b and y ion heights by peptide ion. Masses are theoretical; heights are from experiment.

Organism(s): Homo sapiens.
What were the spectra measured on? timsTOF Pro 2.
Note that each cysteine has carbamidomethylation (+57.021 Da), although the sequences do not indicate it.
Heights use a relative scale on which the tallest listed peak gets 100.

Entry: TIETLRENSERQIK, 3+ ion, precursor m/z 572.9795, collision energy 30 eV
#1 215.139 52 b2
#2 337.203 54 y5²⁺
#3 344.182 44 b3
#4 445.229 100 b4
#5 502.262 50 y8²⁺
#6 544.357 29 y4
#7 558.313 75 b5
#8 580.313 79 y9²⁺
#9 636.855 50 y10²⁺
#10 665.341 41 b11²⁺
#11 687.378 77 y11²⁺
#12 751.900 92 y12²⁺
#13 760.431 15 y6
#14 785.913 44 b13²⁺
#15 808.442 60 y13²⁺
#16 843.457 13 b7
#17 1003.517 30 y8

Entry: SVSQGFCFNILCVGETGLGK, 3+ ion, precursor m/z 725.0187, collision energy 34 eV
#1 374.240 44 y4
#2 459.220 51 b5
#3 460.729 100 y9²⁺
#4 475.287 56 y5
#5 517.271 43 y10²⁺
#6 604.330 36 y6
#7 606.288 35 b6
#8 661.352 92 y7
#9 704.369 29 y13²⁺
#10 760.420 72 y8
#11 766.319 28 b7
#12 913.387 12 b8
#13 920.451 97 y9
#14 950.458 42 y17²⁺
#15 993.974 38 y18²⁺
#16 1027.430 46 b9
#17 1033.535 51 y10
#18 1140.514 16 b10
#19 1253.598 21 b11
#20 1260.662 26 y12
#21 1413.629 11 b12

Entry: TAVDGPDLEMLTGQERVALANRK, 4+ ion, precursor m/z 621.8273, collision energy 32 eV
#1 336.711 31 y6²⁺
#2 387.187 40 b4
#3 488.294 20 y4
#4 528.817 20 y9²⁺
#5 541.262 24 b6
#6 592.847 47 y10²⁺
#7 601.378 15 y5
#8 621.357 50 y11²⁺
#9 656.289 55 b7
#10 671.881 45 y12²⁺
#11 672.415 7 y6
#12 728.423 100 y13²⁺
#13 769.373 20 b8
#14 771.484 17 y7
#15 793.943 92 y14²⁺
#16 858.465 22 y15²⁺
#17 898.415 15 b9
#18 915.007 20 y16²⁺
#19 972.520 17 y17²⁺
#20 1021.047 17 y18²⁺
#21 1029.456 9 b10
#22 1049.557 17 y19²⁺
#23 1142.540 2 b11
#24 1300.609 22 b13

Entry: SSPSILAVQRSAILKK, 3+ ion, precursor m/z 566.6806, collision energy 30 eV
#1 388.292 36 y3
#2 472.306 45 y8²⁺
#3 521.840 43 y9²⁺
#4 557.359 41 y10²⁺
#5 613.901 100 y11²⁺
#6 656.361 29 b7
#7 670.443 95 y12²⁺
#8 713.959 59 y13²⁺
#9 762.485 92 y14²⁺
#10 806.001 32 y15²⁺
#11 943.605 16 y8
#12 1113.710 24 y10

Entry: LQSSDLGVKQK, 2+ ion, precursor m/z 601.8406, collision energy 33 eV
#1 502.335 100 y4
#2 559.356 88 y5
#3 874.499 43 y8
#4 961.531 48 y9
#5 1089.590 56 y10

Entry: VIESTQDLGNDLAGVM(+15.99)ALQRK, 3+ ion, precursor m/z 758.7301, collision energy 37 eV
#1 342.202 40 b3
#2 429.234 40 b4
#3 431.272 25 y3
#4 459.763 38 y8²⁺
#5 495.282 56 y9²⁺
#6 615.394 40 y5
#7 666.359 22 y12²⁺
#8 694.869 63 y13²⁺
#9 751.411 32 y14²⁺
#10 762.429 3 y6
#11 773.368 13 b7
#12 808.925 43 y15²⁺
#13 872.954 24 y16²⁺
#14 886.452 29 b8
#15 918.519 29 y8
#16 923.478 27 y17²⁺
#17 966.994 36 y18²⁺
#18 989.556 51 y9
#19 1031.515 100 y19²⁺
#20 1172.543 30 b11
#21 1217.667 4 y11
#22 1388.731 16 y13

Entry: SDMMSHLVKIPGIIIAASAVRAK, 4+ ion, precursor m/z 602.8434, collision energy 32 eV
#1 272.682 51 y5²⁺
#2 316.198 34 y6²⁺
#3 351.716 29 y7²⁺
#4 374.251 29 y3
#5 387.235 31 y8²⁺
#6 443.777 39 y9²⁺
#7 473.319 17 y4
#8 500.319 44 y10²⁺
#9 544.357 46 y5
#10 552.179 4 b5
#11 571.788 48 b10²⁺
#12 620.315 32 b11²⁺
#13 631.389 67 y6
#14 633.898 53 y13²⁺
#15 648.826 32 b12²⁺
#16 689.238 13 b6
#17 690.440 28 y14²⁺
#18 702.426 100 y7
#19 705.368 25 b13²⁺
#20 754.488 14 y15²⁺
#21 761.910 31 b14²⁺
#22 773.463 43 y8
#23 802.322 42 b7
#24 860.564 40 y17²⁺
#25 886.547 46 y9
#26 901.391 34 b8
#27 929.093 36 y18²⁺
#28 999.631 25 y10
#29 1029.486 35 b9
#30 1112.715 12 y11
#31 1142.570 30 b10
#32 1169.736 13 y12
#33 1266.789 25 y13

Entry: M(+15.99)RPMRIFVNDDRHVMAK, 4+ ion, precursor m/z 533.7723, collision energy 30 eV
#1 218.150 62 y2
#2 349.190 58 y3
#3 428.727 85 y7²⁺
#4 474.749 55 b7²⁺
#5 524.283 32 b8²⁺
#6 543.261 53 y9²⁺
#7 585.318 35 y5
#8 592.796 80 y10²⁺
#9 638.818 100 b10²⁺
#10 666.330 43 y11²⁺
#11 696.332 70 b11²⁺
#12 741.419 15 y6
#13 801.422 47 b6
#14 1085.516 33 y9